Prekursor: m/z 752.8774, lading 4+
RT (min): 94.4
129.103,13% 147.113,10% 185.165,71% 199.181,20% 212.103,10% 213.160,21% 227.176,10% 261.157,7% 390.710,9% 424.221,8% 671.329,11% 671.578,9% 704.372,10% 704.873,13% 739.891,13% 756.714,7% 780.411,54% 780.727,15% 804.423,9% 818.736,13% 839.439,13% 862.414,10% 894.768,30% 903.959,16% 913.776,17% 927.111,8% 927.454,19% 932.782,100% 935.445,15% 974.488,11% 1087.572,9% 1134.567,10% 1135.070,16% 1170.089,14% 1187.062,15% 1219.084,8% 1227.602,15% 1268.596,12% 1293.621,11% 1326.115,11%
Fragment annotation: y1 +K 147.113; y2 +N 261.157; y3 +Y 424.221; y20++ 1134.567; y20+++ 756.714; y21++ +A 1170.089; y22++ +D 1227.602; y22+++ 818.736; y24+++ +PM 894.768; y25+++ +G 913.776; y26+++ +G 932.782; b2 +LV 213.160; b10 927.454; y1-H2O 129.103; y15-NH3++ 839.439; y16-NH3++ 903.959; y22-NH3++ 1219.084; a2 185.165; GGP internal 212.103; y20++ M+1 1135.070
Suggested sequence: LVGGPMDASVEEEGVRRALDFAVGEYNK
Conf.: 90%
Cleavages seen: 10 of 27
Taxon: Homo sapiens
Measured neutral mass: 3007.480 Da
Order not shown by the fragments: L1-V2, P5-M6, S9-V10, E11-E25

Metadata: The sample under study is from Homo sapiens. Sample conditions: material: saliva; clinical group: healthy. Cleavage enzyme: trypsin. Precursors were fragmented using HCD.